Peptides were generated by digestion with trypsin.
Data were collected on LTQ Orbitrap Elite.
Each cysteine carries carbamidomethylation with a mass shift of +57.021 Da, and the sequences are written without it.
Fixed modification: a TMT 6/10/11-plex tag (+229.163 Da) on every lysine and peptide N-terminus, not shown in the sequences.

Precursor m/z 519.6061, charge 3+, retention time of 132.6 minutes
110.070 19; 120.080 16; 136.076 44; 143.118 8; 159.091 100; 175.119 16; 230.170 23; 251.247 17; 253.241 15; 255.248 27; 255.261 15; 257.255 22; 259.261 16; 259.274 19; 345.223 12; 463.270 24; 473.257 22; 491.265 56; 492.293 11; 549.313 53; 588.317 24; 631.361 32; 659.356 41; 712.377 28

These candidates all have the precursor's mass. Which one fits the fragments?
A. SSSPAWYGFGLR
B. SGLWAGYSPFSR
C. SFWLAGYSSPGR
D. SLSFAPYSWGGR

(A)

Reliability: 0.99
Assigned peaks: 120.080: Imm-F, 136.076: Imm-Y, 159.091: Imm-W, 175.119: y1, 230.170: tag ion, 345.223: y3, 463.270: a3, 473.257: b3-H2O, 491.265: b3, 492.293: y4, 549.313: y5, 588.317: b4, 631.361: a5, 659.356: b5, 712.377: y6